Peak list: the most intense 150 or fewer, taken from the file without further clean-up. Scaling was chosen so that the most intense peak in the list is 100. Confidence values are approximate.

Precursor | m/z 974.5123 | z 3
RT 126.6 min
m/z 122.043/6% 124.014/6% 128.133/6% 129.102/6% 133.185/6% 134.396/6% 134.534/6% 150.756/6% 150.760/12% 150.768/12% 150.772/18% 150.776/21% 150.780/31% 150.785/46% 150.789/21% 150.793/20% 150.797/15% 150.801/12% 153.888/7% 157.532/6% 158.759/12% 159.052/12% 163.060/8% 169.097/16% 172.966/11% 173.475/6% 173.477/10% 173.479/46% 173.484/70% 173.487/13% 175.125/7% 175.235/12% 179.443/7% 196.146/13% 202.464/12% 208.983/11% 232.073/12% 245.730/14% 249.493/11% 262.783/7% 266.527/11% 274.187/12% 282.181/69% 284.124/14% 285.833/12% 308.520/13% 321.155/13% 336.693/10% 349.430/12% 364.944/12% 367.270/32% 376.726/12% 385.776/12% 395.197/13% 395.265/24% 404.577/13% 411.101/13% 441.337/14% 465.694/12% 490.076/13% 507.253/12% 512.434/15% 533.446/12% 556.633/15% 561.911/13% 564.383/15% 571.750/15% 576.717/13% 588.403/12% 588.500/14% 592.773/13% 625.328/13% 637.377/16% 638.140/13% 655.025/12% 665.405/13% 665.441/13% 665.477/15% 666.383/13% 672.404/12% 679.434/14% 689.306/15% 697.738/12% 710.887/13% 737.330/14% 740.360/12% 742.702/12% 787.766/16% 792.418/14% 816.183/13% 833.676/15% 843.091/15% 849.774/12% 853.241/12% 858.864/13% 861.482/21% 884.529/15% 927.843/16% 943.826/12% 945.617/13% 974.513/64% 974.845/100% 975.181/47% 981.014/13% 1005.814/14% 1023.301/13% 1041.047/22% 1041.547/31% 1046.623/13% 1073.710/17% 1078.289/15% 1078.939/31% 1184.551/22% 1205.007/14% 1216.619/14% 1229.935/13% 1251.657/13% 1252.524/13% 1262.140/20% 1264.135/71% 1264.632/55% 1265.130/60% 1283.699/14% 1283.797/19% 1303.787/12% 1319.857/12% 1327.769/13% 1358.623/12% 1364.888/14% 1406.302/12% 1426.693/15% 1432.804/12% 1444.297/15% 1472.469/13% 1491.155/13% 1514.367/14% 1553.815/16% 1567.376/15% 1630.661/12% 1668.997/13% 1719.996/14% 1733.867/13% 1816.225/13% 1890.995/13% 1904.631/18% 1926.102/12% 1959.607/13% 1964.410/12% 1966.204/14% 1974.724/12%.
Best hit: LPALPGEYPTIADWANHLTTIFPEVR
Match probability: 60%
Close rivals: none found
Marked peaks: 974.845: prec+++ M+1; 1264.135: y22++; 282.181: b3+; 974.513: prec+++; 1265.130: y22++ M+2; 1264.632: y22++ M+1; 975.181: prec+++ M+2; 367.270: a4+; 1041.547: y18++ M+1; 395.265: b4+; 1041.047: y18++; 861.482: y7+; 792.418: y13++; 274.187: y2+

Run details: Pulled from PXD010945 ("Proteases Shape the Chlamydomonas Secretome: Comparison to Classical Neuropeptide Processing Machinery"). Species sampled: Chlamydomonas reinhardtii. Digested with trypsin. Instrument = Orbitrap Fusion; fragmentation = HCD.